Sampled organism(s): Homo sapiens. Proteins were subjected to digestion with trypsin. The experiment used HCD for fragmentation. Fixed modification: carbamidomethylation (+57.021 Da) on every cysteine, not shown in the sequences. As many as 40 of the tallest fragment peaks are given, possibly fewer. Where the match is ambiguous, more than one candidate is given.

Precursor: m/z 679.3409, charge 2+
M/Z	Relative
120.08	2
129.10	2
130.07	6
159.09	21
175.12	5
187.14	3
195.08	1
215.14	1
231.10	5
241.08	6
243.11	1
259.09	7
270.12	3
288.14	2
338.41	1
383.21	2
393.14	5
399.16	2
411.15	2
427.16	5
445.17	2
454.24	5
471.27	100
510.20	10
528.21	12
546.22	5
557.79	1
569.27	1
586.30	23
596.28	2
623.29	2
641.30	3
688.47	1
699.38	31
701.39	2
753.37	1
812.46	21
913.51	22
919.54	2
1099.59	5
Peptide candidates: {"EEWTLLDPAQR": "99%"}
Monoisotopic mass: 1356.6674 Da
Mass error: -0.1 ppm
Matched intensity: 86%
Backbone bonds with an ion: 7 of 10
Order not fixed by the main ion series: P8-Q10
Explained peaks: imm W = 159.09 | y1 = 175.12 | int(TL-CO) = 187.14 | int(TL) = 215.14 | a2 = 231.10 | b2-H2O = 241.08 | b2 = 259.09 | int(WT-H2O) = 270.12 | int(WT) = 288.14 | b3-H2O = 427.16 | b3 = 445.17 | y4-NH3 = 454.24 | y4 = 471.27 | b4-H2O = 528.21 | b4 = 546.22 | y5-NH3 = 569.27 | y5 = 586.30 | b5-H2O = 641.30 | y6 = 699.38 | y7 = 812.46 | y8 = 913.51 | y9 = 1099.59